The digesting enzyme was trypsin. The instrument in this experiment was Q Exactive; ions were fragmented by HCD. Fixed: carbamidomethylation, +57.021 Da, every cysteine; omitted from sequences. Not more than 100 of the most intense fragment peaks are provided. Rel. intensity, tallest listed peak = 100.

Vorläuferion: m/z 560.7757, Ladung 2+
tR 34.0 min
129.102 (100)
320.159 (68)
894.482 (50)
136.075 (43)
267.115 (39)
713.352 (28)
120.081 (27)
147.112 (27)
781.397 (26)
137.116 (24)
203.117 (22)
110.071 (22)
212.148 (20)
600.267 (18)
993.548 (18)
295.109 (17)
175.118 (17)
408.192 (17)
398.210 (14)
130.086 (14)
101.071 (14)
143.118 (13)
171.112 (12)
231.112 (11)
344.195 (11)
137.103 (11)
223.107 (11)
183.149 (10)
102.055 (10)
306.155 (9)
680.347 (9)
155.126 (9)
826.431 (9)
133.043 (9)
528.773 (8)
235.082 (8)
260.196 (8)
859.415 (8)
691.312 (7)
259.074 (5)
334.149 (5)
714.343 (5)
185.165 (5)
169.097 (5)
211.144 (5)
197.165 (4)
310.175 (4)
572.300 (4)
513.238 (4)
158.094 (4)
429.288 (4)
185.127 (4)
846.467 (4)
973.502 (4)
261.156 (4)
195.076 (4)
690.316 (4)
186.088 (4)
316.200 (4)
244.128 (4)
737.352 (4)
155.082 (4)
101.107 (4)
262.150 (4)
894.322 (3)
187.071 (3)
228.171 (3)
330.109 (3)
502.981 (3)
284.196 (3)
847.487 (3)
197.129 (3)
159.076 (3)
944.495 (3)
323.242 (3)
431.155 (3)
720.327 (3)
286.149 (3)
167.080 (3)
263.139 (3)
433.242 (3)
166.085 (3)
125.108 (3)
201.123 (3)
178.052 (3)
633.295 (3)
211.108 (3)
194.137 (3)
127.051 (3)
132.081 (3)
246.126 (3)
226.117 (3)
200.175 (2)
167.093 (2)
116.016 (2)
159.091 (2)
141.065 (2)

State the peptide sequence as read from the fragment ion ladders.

The precursor is at m/z 560.7757, its charge is 2+, and its neutral mass is 1119.537 Da.

y series, reading in from the C-terminus, initial value water plus a proton (19.018):
y1 155.126: +136.108 = K(+8.01)
y2 212.148: +57.022 = G
y 398.210: +186.062 = a gap that could be W, or A + D, or E + G
y 513.238: +115.028 = D
y 600.267: +87.029 = S
y 713.352: +113.085 = L/I
y 826.431: +113.079 = L/I
y 973.502: +147.071 = F
End of the y ladder to MH+: 147.04 = M(+15.99)

Beginning at a proton (1.007), read the b ions from the N-terminus:
b2 295.109: +294.102 = a gap that could be F + M(+15.99), or M + Y
b3 408.192: +113.083 = L/I

What the steps support is M[+15.9949]FLLSD{186.062}GK[+8.0142]; they leave the rest open. Any L could be I.

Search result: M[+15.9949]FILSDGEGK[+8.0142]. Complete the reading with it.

186.062: GE, 186.064 by calculation
Total: 1119.536 Da calculated, 1119.537 Da from the precursor.

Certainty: near certain
Labelled peaks: 267.115: a2, 713.352: y7, 120.081: imm. F, 137.116: y1-H2O, 212.148: y2, 600.267: y6, 295.109: b2, 408.192: b3, 398.210: y4, 231.112: b2-CH4SO, 344.195: b3-CH4SO, 102.055: imm. E, 155.126: y1, 826.431: y8, 528.773: parent-CH4SO^2+, 513.238: y5, 973.502: y9, 194.137: y2-H2O